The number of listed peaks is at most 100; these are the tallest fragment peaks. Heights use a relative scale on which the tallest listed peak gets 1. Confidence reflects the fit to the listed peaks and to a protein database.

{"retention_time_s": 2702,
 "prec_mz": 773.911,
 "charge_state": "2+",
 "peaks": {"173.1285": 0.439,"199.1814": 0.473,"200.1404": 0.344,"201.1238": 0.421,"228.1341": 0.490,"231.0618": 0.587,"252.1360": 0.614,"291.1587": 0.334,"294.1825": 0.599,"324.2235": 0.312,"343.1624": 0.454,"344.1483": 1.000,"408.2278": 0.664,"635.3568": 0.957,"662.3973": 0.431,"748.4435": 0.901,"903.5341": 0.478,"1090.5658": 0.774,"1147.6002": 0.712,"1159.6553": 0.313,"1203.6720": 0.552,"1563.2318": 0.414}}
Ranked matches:
1. DDILDNLININFK (almost certain)
Elemental formula: C69H111N17O23; Bonds covered: 6 of 12; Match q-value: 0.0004; Observed mass: 1545.807 Da
What each peak is: 294.1825 [y2], 408.2278 [y3], 635.3568 [y5], 748.4435 [y6], 1203.6720 [y10], 231.0618 [b2], 344.1483 [b3], 200.1404 [int. NL-CO], 228.1341 [int. NL], 343.1624 [int. LDN]

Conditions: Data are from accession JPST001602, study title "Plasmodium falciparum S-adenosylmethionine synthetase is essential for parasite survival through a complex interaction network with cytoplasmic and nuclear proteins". For digestion, trypsin was used. Spectra were acquired by HCD fragmentation.